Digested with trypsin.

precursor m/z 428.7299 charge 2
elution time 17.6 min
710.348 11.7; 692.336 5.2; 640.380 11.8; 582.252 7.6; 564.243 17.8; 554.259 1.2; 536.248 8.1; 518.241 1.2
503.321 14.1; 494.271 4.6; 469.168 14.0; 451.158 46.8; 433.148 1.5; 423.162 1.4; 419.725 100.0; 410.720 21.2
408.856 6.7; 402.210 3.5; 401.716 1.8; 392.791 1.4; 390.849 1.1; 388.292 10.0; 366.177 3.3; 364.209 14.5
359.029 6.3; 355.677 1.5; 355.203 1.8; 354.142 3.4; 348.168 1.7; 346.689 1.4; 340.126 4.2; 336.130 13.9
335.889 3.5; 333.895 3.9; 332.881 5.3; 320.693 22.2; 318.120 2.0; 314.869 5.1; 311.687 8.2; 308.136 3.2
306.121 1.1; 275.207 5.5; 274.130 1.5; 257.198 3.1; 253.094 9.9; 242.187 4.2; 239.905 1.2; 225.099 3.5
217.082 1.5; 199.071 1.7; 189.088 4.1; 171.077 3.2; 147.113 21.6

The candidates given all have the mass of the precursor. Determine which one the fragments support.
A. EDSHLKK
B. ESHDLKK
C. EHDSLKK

B
For the b and y ions, the match counts are 8 for A, 13 for B and 8 for C.

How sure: high, 99%
Ion assignments:
y1	147.113
y2	275.207
y3	388.292
y4	503.321
y5	640.380
y5++	320.693
y6++	364.209
b2	217.082
b3	354.142
b4	469.168
b5	582.252
b6	710.348
b6++	355.677
y2-H2O	257.198
y5-H2O++	311.687
y6-H2O++	355.203
b2-H2O	199.071
b3-H2O	336.130
b4-H2O	451.158
b5-H2O	564.243
b6-H2O	692.336
a2	189.088
a5	554.259
parent-H2O++	419.725
internal SH	225.099
internal LK	242.187
internal HD	253.094
internal SHD	340.126
internal HDL	366.177
internal HDLK	494.271